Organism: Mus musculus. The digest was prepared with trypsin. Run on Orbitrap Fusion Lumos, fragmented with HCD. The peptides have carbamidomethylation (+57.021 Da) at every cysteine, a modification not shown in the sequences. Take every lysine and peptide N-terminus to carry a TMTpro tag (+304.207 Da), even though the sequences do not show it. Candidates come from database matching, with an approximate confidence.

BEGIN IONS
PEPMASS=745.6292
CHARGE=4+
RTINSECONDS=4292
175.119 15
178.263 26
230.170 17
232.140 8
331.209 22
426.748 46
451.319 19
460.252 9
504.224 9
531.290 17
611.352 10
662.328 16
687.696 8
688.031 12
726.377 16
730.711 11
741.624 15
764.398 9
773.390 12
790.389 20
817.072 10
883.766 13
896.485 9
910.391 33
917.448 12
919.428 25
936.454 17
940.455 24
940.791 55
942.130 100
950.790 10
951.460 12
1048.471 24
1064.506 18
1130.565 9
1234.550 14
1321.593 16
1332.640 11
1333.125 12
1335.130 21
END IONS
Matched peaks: y1+ +R at 175.119, y2+ +G at 232.140, y3+ +V at 331.209, y4+ +E at 460.252, y5+ +A at 531.290, y6+ +M at 662.328, y7+ +Q at 790.389, y8+ +E at 919.428, y9+ +E at 1048.471, y10+ +W at 1234.550, y11+ +S at 1321.593, y15++ at 1064.506, b4++ at 426.748, b11+++ at 687.696, b12+++ +E at 730.711, b13+++ +Q at 773.390, b14+++ +M at 817.072, b16+++ +AE at 883.766, b11+++ iso1 at 688.031
Putative IDs: {"IRYDNEMKSWEEQMAEVGR": "99%"}
Mods: only the fixed ones
Monoisotopic mass: 2978.4876 Da
Bonds covered: 12 of 18
From protein: Transcription factor A, mitochondrial (Tfam, P40630)
Neutral mass: 2978.488 Da
Residues whose order the peaks leave open: I1-D4, N5-K8